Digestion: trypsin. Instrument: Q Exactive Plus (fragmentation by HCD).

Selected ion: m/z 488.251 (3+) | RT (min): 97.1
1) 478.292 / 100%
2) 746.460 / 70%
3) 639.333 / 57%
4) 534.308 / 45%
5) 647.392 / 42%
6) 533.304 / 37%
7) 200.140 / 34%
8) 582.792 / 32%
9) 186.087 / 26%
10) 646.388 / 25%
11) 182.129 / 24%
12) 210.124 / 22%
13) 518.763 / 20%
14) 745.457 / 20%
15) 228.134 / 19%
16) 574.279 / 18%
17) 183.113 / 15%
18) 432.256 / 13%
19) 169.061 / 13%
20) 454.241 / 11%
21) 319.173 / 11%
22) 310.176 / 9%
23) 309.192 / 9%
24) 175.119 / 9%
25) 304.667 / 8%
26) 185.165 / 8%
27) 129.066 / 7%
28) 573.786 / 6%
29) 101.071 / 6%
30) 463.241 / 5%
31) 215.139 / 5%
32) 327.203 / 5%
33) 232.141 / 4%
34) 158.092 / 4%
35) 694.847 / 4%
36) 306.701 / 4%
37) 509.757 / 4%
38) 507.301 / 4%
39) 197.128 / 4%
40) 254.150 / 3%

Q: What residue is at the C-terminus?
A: Arginine (R).

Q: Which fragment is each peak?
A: 101.071 immonium Q | 158.092 a2 | 169.061 b2-NH3 | 175.119 y1 | 186.087 b2 | 304.667 y4++ | 454.241 y7++ | 509.757 y8-H2O++ | 518.763 y8++ | 573.786 y9-H2O++ | 574.279 y9-NH3++ | 582.792 y9++ | 639.333 y10++ | 694.847 y11-NH3++

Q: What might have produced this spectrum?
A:
* GQLQEALDNYRR: 99%
Another precursor seems to contribute: QVVITLSGR/2 at m/z 486.80, with 228.134 b2 | 232.141 y2 | 319.173 y3 | 327.203 b3 | 432.256 y4 | 533.304 y5 | 646.388 y6 | 745.457 y7